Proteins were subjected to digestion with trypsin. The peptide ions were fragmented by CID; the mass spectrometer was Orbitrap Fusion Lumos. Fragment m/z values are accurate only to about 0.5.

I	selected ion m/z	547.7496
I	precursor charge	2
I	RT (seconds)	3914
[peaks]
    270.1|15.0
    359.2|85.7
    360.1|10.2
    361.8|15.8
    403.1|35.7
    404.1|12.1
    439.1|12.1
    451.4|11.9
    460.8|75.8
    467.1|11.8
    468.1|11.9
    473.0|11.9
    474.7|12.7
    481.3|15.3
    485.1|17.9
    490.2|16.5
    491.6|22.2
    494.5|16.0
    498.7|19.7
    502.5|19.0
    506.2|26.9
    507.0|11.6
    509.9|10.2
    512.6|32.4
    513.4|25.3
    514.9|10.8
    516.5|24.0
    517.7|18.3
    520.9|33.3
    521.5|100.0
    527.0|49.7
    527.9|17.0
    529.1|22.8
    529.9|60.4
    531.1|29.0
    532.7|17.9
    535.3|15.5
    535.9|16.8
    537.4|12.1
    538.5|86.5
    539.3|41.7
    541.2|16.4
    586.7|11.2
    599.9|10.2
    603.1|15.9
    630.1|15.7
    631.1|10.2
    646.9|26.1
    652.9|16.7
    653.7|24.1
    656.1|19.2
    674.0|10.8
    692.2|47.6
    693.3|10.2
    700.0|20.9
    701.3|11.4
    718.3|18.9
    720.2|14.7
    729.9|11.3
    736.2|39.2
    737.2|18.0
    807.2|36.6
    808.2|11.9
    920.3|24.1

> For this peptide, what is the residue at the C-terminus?
Residue: arginine (R).

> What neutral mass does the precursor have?
Computed: 1093.485 Da. Method: (m/z − 1.00728) × 2.

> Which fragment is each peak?
y3 +PSR: 359.2
y4 +M[+15.9949]: 506.2
y5 +W: 692.2
y6 +D: 807.2
y7++ +L: 460.8
b4: 403.1
b6 +WM[+15.9949]: 736.2
b3-H2O: 270.1
y7 or b8: 920.3
precursor-H2O++: 538.5
y3 M+1: 360.1
b4 M+1: 404.1
y4 M+1: 507.0
y5 M+1: 693.3
b6 M+1: 737.2
y6 M+1: 808.2

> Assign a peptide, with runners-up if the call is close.
SSLDWM[+15.9949]PSR
Confidence in the match: highly likely
Alternative assignments: none

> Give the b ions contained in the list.
b4 and b6.

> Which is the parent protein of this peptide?
Uncharacterized protein (PMACD_LOCUS520, A0A821LBT9, Pieris macdunnoughi), residues 34 to 42.